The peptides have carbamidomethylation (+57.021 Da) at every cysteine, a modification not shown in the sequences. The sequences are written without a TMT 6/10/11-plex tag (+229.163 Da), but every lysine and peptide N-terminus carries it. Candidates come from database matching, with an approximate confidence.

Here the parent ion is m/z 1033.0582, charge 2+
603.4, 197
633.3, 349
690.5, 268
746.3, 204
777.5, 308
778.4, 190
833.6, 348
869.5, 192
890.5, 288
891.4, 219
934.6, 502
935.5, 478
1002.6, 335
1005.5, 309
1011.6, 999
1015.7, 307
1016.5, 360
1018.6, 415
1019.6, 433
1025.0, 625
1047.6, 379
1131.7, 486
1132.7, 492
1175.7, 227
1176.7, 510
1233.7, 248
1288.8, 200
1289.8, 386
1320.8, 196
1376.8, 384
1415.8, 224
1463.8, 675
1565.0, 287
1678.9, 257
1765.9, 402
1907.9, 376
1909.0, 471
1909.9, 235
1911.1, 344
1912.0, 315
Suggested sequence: ASNTSSLQITSIANATTR (secure, 99%)
Modified residues: only the fixed ones; Molecular formula: C82[13C]4H150N25[15N]O32; Error: +0.2 ppm; Matched intensity: 32%; Protein: Hydroxyacyl-coenzyme A dehydrogenase, mitochondrial (HADH, Q16836); Location: 145-162; Taxon: Homo sapiens; Neutral mass: 2064.102 Da; Residues the ladder does not order: A1-T4, A13-R18
Fragment assignments:
b4	603.4
y6	633.3
b5	690.5
y7	746.3
b6	777.5
b6 M+1	778.4
y8	833.6
b7	890.5
y9	934.6
b8	1018.6
y10	1047.6
b9	1131.7
y11	1175.7
y12	1288.8
b12-NH3	1415.8

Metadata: The sample derives from Homo sapiens. The sample: run type: fraction series; strain: Jurkat; material: cells; health: T-cell acute lymphoblastic leukemia cell line; time: 4 hours; tmt channels: vehicle (DMSO) x3, ALV1 1 µM, ALV2 1 µM; fraction: 23. Proteolysis: trypsin. The fragmentation method was CID, and the measurements were made on Orbitrap Fusion Lumos. Fragment masses are of low resolution, good to about 0.5 m/z.